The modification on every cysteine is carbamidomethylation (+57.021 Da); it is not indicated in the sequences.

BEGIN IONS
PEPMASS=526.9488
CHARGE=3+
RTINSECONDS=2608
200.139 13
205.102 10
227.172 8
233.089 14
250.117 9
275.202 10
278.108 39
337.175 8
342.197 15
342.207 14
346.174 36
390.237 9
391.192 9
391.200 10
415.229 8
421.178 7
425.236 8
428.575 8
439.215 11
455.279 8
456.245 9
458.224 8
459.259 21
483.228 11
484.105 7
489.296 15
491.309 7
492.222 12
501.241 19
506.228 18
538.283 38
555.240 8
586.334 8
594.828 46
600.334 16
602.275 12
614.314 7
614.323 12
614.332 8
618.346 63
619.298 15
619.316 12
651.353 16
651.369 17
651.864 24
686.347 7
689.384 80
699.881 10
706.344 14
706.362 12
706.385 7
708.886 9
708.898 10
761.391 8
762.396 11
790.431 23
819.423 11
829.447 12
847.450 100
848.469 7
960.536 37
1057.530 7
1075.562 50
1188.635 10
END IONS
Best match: YNIIDIGTAEVDKK 99%
Molecular formula: C70H115N17O24
Calculated mass: 1577.8301 Da
Mass error: -3.5 ppm
Intensity explained: 53%
Source protein: DUF11 domain-containing protein (NEF87_004105, A0ABY6HWE5)
Organism: Candidatus Lokiarchaeum
Precursor neutral mass: 1577.825 Da
Order not fixed by the main ion series: Y1-N2, D12-K14
Ion assignments: y3 at 390.237; y4 at 489.296; y5 at 618.346; y6 at 689.384; y7 at 790.431; y8 at 847.450; y9 at 960.536; y10 at 1075.562; y10^2 at 538.283; y11 at 1188.635; y11^2 at 594.828; y12^2 at 651.369; b3 at 391.200; b5 at 619.316; y5-H2O at 600.334; y8-H2O at 829.447; y8-H2O^2 at 415.229; y13-NH3^2 at 699.881; b5-NH3 at 602.275; a2 at 250.117; int. NIID at 456.245

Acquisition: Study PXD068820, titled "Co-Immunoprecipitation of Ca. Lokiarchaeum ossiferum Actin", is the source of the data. This one is from Candidatus Lokiarchaeum ossiferum. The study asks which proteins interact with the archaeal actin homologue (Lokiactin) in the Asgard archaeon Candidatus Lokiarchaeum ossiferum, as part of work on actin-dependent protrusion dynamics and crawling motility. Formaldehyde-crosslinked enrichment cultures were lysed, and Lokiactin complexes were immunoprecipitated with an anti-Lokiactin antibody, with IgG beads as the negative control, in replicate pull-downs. Peptides were produced with trypsin as the protease. MS used: timsTOF HT.